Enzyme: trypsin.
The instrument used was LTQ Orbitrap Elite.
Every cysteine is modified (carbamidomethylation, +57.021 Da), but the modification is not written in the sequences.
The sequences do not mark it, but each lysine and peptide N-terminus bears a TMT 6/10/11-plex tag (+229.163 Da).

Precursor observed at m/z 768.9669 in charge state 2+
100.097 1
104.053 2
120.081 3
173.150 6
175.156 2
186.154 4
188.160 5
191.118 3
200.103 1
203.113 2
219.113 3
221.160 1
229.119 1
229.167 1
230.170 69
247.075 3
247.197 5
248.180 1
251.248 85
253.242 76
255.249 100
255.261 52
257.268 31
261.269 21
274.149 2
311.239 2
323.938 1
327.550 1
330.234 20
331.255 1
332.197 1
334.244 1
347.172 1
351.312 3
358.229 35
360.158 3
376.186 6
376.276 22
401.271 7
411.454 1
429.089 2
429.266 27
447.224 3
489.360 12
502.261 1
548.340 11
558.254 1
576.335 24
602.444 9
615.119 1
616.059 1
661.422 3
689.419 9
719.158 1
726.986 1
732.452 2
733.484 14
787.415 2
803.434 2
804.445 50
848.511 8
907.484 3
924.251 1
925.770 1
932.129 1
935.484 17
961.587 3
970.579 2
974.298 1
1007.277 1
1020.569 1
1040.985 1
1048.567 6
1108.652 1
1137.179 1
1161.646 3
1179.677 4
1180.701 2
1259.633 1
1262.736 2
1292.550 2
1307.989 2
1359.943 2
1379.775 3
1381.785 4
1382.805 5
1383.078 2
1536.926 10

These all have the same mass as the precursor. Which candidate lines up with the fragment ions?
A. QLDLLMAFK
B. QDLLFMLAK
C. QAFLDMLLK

(C)
Matches (b and y ions) = 3 for A, 3 for B and 14 for C.

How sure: very high, 99%
Fragment matches:
- immonium M, 104.053
- immonium F, 120.081
- cleaved tag, 230.170
- a1+, 330.234
- internal-AFL, 332.197
- b1+, 358.229
- internal-LDM, 360.158
- internal-FLD, 376.186
- y1+, 376.276
- a2+, 401.271
- b2+, 429.266
- internal-AFLD, 447.224
- y2+, 489.360
- a3+, 548.340
- b3+, 576.335
- y3+, 602.444
- a4+, 661.422
- b4+, 689.419
- y4+, 733.484
- b5-NH3+, 787.415
- b5+, 804.445
- y5+, 848.511
- a6+, 907.484
- b6+, 935.484
- y6+, 961.587
- a7+, 1020.569
- b7+, 1048.567
- b8+, 1161.646
- parent+, 1536.926